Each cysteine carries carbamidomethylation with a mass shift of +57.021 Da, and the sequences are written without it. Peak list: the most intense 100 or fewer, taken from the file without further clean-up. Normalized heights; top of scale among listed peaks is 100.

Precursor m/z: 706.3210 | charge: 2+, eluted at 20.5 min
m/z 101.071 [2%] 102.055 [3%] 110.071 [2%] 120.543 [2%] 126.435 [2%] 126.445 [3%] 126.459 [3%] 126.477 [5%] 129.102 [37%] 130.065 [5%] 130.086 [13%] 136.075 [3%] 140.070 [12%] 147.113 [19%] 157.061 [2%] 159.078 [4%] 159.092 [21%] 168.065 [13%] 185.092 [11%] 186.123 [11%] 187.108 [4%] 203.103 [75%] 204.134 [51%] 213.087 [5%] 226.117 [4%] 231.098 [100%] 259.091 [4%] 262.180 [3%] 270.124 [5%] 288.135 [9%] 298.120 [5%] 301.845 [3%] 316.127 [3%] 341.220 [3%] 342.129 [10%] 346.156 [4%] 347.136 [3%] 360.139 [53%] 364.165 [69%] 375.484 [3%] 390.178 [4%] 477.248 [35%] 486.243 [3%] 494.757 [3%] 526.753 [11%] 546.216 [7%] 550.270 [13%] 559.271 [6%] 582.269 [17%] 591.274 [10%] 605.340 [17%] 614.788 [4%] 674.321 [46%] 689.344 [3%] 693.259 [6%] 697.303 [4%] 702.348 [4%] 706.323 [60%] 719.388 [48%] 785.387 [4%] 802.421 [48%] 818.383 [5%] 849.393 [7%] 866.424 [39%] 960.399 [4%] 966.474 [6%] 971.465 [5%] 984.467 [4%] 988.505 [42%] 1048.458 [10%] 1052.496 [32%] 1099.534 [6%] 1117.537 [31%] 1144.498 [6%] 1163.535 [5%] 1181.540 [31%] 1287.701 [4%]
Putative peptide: TEEWM(ox)NKLCGK [0.99]
Mods: oxidation on M5
Molecular formula: C59H94N16O20S2
Monoisotopic mass: 1410.6272 Da
Precursor error: +0.2 ppm
Backbone bonds with an ion: 9 of 10
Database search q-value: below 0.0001
Protein: Proteinase inhibitor I78 (SMACR_03762, A0A8S8ZMD2)
Residues: 18-28
Neutral mass: 1410.627 Da
Order taken from the database: T1-E2
Marked peaks:
- 147.113: y1
- 204.134: y2
- 364.165: y3
- 477.248: y4
- 605.340: y5
- 719.388: y6
- 866.424: y7
- 1052.496: y8
- 526.753: y8 2+
- 1181.540: y9
- 591.274: y9 2+
- 231.098: b2
- 360.139: b3
- 546.216: b4
- 693.259: b5
- 129.102: y1-H2O
- 130.086: y1-NH3
- 186.123: y2-H2O
- 187.108: y2-NH3
- 346.156: y3-H2O
- 347.136: y3-NH3
- 802.421: y7-CH4SO
- 849.393: y7-NH3
- 988.505: y8-CH4SO
- 494.757: y8-CH4SO 2+
- 1117.537: y9-CH4SO
- 1163.535: y9-H2O
- 582.269: y9-H2O 2+
- 213.087: b2-H2O
- 342.129: b3-H2O
- 203.103: a2
- 674.321: precursor-CH4SO 2+
- 706.323: precursor 2+
- 259.091: int(EE)
- 288.135: int(EW-CO)
- 298.120: int(EW-H2O)
- 316.127: int(EW)
- 390.178: int(M(ox)NK)
- 102.055: immonium E
- 159.092: immonium W

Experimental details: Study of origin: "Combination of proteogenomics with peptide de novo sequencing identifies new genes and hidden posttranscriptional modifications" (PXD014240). The sample was taken from Sordaria macrospora. Sample conditions: strain: R19027 (wild type); genotype: wild type; genome: PRJNA391581; material: mycelium; time: 7 days; medium: BMM liquid medium; method: trypsin digestion, pH 8. Digest: trypsin.